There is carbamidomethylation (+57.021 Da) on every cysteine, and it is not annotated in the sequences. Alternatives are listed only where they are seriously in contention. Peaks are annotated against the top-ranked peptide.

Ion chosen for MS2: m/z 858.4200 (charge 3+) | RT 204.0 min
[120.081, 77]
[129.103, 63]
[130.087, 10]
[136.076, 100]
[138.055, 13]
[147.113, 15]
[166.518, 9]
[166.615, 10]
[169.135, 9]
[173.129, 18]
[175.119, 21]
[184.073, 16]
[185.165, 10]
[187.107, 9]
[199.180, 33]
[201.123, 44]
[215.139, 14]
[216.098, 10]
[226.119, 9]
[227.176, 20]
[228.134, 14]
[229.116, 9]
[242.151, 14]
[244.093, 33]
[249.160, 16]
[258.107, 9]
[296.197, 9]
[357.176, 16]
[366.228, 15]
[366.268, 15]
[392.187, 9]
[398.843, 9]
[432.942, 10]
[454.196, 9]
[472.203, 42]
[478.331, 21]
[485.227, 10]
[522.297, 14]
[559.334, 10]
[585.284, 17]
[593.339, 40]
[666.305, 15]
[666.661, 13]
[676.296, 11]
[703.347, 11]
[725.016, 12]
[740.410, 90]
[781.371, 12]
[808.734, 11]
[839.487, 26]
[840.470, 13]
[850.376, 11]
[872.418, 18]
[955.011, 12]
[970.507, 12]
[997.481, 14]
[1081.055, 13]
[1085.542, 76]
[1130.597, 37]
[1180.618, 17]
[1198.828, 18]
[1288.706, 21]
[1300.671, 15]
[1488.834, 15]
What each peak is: 740.41 is y6, 120.08 is imm(F), 1085.54 is y9, 201.12 is a2, 472.20 is b4, 593.34 is y5, 839.49 is y7, 175.12 is y1, 585.28 is b5, 357.18 is b3, 522.30 is y4, 970.51 is y8, 454.20 is b4-18, 229.12 is b2
Potential peptides:
- DIQDLKFGVEQ[Deamidated]DVDMVFASFIR, 55%
- DIQDLKFGVEQDVDMVFASFIR as its M+1 isotope, 35%
A deamidated peptide is hard to tell from a heavier isotope of the unmodified one.
Precursor neutral mass: 2572.238 Da

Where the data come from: The biological material was derived from Homo sapiens. The protein sample was treated with trypsin for digestion. Fragmentation: HCD.